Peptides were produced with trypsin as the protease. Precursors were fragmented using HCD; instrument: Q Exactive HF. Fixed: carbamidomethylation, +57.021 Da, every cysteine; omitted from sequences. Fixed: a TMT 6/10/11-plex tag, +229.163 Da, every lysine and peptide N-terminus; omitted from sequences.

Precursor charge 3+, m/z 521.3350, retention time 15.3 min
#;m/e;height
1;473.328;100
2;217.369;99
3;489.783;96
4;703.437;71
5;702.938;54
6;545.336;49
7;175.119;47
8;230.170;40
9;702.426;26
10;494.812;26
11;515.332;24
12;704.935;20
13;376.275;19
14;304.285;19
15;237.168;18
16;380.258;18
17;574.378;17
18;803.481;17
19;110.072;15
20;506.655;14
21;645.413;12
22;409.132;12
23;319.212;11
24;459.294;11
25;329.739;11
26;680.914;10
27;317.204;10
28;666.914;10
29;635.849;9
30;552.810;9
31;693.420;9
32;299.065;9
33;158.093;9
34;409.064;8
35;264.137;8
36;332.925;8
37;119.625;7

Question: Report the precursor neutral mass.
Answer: By the relation M = (m/z − 1.00728) × 3, M is 1560.983 Da.

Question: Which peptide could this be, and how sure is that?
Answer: KATGTATPK, 99%

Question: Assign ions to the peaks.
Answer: 230.170 = whole tag, 237.168 = y2²⁺, 329.739 = b2²⁺, 376.275 = y1, 380.258 = b3²⁺, 459.294 = b5²⁺, 473.328 = y2, 494.812 = b6²⁺, 515.332 = parent-H2O³⁺, 545.336 = b7²⁺, 574.378 = y3, 645.413 = y4, 803.481 = y6